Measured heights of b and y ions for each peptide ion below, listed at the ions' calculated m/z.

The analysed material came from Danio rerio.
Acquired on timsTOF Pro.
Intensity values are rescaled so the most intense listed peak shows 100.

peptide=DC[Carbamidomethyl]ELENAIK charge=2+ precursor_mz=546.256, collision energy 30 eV
260.197 38 y2+
276.065 87 b2+
331.234 12 y3+
405.107 28 b3+
445.277 35 y4+
518.192 68 b4+
574.320 62 y5+
647.234 32 b5+
687.404 100 y6+
816.446 76 y7+
832.314 11 b7+
976.477 43 y8+

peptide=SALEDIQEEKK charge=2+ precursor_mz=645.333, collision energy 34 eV
272.160 46 b3+
275.208 47 y2+
401.203 35 b4+
404.250 9 y3+
516.230 49 b5+
533.293 49 y4+
629.314 37 b6+
661.352 91 y5+
757.373 40 b7+
774.436 15 y6+
886.415 18 b8+
889.463 54 y7+
1015.458 31 b9+
1018.505 100 y8+
1131.589 35 y9+
1202.626 17 y10+

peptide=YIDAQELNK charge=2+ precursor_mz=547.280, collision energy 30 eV
261.156 70 y2+
277.155 100 b2+
374.240 66 y3+
392.182 42 b3+
463.219 95 b4+
503.282 88 y4+
631.341 95 y5+
702.378 42 y6+
720.320 31 b6+
817.405 75 y7+
930.489 16 y8+

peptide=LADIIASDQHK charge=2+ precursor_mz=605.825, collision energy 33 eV
284.172 18 y2+
300.155 100 b3+
412.230 16 y3+
413.239 55 b4+
526.324 9 b5+
527.257 35 y4+
614.289 55 y5+
684.393 22 b7+
685.326 25 y6+
798.410 73 y7+
799.420 42 b8+
911.495 30 y8+
1026.521 32 y9+
1097.559 30 y10+

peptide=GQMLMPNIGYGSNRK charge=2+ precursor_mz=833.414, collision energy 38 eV
317.128 100 b3+
430.212 9 b4+
504.289 76 y4+
561.252 26 b5+
561.310 73 y5+
724.374 32 y6+
781.395 13 y7+
1105.517 45 b10+
1105.575 47 y10+
1236.615 12 y11+

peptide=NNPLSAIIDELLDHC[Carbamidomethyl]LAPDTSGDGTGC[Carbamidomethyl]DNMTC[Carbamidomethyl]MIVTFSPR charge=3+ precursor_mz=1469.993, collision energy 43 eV
272.172 100 y2+
359.204 56 y3+
439.230 15 b4+
506.272 69 y4+
597.299 27 b6+
607.320 27 y5+
706.388 51 y6+
909.956 24 b16++
938.494 55 b9+
973.915 29 y17++
1211.591 76 y10+
1231.579 65 b23++

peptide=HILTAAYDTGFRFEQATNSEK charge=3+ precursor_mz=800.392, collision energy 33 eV
251.150 57 b2+
276.155 35 y2+
363.187 47 y3+
364.234 100 b3+
443.227 54 b8++
465.282 21 b4+
477.230 21 y4+
536.319 26 b5+
578.278 27 y5+
607.356 31 b6+
649.315 15 y6+
757.865 71 y13++
770.420 22 b7+
777.374 38 y7+
815.379 49 y14++
885.446 34 b8+
896.910 27 y15++
911.450 10 b16++
932.429 9 y16++
961.973 55 b17++
967.948 66 y17++
1018.471 9 y18++
1018.995 56 b18++
1062.511 39 b19++
1075.013 92 y19++
1127.032 58 b20++
1131.556 44 y20++

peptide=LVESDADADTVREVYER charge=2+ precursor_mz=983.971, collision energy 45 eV
304.162 47 y2+
342.202 21 b3+
429.234 57 b4+
467.225 74 y3+
544.261 23 b5+
566.293 81 y4+
695.336 68 y5+
730.325 45 b7+
801.362 100 b8+
851.437 49 y6+
916.389 19 b9+
950.505 66 y7+
1017.437 51 b10+
1051.553 64 y8+
1166.580 19 y9+

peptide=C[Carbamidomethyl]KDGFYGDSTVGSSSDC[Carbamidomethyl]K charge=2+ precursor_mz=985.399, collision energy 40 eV
289.133 44 b2+
307.143 71 y2+
404.160 35 b3+
422.170 35 y3+
461.181 14 b4+
509.202 100 y4+
608.250 16 b5+
683.266 15 y6+
740.288 25 y7+
771.313 15 b6+
828.334 24 b7+
940.404 61 y9+
943.361 42 b8+
1131.441 11 b10+
1142.463 34 y11+
1199.484 54 y12+
1362.548 13 y13+

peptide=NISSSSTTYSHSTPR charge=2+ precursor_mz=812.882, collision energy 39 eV
228.134 18 b2+
272.172 37 y2+
315.166 33 b3+
373.219 100 y3+
402.198 27 b4+
460.251 69 y4+
489.230 22 b5+
576.262 33 b6+
597.310 35 y5+
677.310 17 b7+
684.342 29 y6+
778.358 20 b8+
847.406 30 y7+
941.421 6 b9+
948.453 8 y8+
1028.453 6 b10+
1049.501 6 y9+
1136.533 32 y10+
1165.512 6 b11+
1223.565 13 y11+
1252.544 7 b12+
1310.597 6 y12+
1353.592 7 b13+
1397.629 19 y13+

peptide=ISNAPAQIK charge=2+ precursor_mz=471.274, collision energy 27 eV
201.123 5 b2+
260.197 7 y2+
315.166 11 b3+
386.203 10 b4+
388.255 16 y3+
459.293 23 y4+
483.256 3 b5+
554.293 3 b6+
556.345 98 y5+
627.382 32 y6+
682.352 11 b7+
741.425 67 y7+
795.436 5 b8+
828.457 100 y8+

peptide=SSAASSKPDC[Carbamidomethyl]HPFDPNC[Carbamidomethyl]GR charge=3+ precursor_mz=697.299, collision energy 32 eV
246.108 57 b3+
392.171 25 y3+
404.178 24 b5+
481.711 100 y8++
550.241 21 y9++
564.741 27 b11++
603.267 92 y5+
630.256 56 y10++
687.769 20 y11++
718.294 12 y6+
736.296 45 y12++
744.315 53 b14++
800.343 41 y13++
831.384 37 b9+
843.859 43 y14++
865.362 44 y7+
887.375 9 y15++
922.894 44 y16++
958.412 59 y17++
962.415 23 y8+
991.415 39 b10+
1128.474 20 b11+

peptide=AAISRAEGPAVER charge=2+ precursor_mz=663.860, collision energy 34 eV
256.166 38 b3+
304.162 34 y2+
343.198 35 b4+
403.230 5 y3+
474.267 25 y4+
499.299 59 b5+
570.336 32 b6+
571.320 31 y5+
628.341 60 y6+
699.378 100 b7+
756.400 46 b8+
757.384 37 y7+
828.421 31 y8+
853.453 12 b9+
924.490 20 b10+
984.522 8 y9+
1023.558 19 b11+
1071.554 14 y10+
1152.601 17 b12+
1184.638 14 y11+